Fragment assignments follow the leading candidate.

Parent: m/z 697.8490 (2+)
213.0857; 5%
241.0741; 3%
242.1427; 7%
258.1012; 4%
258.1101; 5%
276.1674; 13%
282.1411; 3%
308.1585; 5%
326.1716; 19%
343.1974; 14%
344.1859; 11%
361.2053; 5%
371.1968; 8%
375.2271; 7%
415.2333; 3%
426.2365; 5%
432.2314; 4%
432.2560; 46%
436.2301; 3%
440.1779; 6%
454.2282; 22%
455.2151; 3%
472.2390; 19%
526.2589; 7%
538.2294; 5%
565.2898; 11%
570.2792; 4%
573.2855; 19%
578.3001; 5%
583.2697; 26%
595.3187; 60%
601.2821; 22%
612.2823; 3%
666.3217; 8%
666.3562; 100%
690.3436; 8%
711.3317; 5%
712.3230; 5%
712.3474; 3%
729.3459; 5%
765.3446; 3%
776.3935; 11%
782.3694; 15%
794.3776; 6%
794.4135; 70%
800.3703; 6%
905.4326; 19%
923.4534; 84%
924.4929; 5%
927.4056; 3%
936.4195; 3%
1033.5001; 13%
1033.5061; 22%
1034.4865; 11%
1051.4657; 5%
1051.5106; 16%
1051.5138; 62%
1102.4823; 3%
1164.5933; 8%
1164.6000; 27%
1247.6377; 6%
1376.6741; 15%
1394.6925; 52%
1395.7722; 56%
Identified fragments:
m/z 276.1674: y2
m/z 432.2560: y4
m/z 595.3187: y5
m/z 666.3562: y6
m/z 794.4135: y7
m/z 923.4534: y8
m/z 1051.5138: y9
m/z 526.2589: y9^2+
m/z 1164.6000: y10
m/z 472.2390: b4
m/z 601.2821: b5
m/z 729.3459: b6
m/z 800.3703: b7
m/z 415.2333: y4-NH3
m/z 1033.5061: y9-H2O
m/z 1034.4865: y9-NH3
m/z 1247.6377: y11-H2O
m/z 213.0857: b2-H2O
m/z 326.1716: b3-H2O
m/z 454.2282: b4-H2O
m/z 455.2151: b4-NH3
m/z 583.2697: b5-H2O
m/z 711.3317: b6-H2O
m/z 782.3694: b7-H2O
m/z 573.2855: a5
m/z 1394.6925: parent
m/z 258.1101: internal-QE
m/z 343.1974: internal-TLQ
Putative peptide: ETLQEQAYGVTR - 99%
Modifications: none | Chemical formula: C59H95N17O22 | Calculated mass: 1393.6838 Da | Error: -0.2 ppm | Intensity explained: 72% | From protein: Cell shape-determining protein MreC (mreC, B8H610) | Residues: 40-51 | Protein's organism: Caulobacter vibrioides | Neutral mass: 1393.683 Da | Order not shown by the fragments: E1-T2, G9-V10, T11-R12

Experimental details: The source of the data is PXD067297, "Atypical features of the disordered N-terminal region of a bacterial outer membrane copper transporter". The sample analysed here came from Caulobacter vibrioides NA1000. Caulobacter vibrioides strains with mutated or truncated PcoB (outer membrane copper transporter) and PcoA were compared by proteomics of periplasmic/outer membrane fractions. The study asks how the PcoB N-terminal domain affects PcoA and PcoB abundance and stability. Recorded for this sample: strain: NA1000; medium: PYE. Proteins were cut into peptides with trypsin. Instrument for these spectra: timsTOF Pro.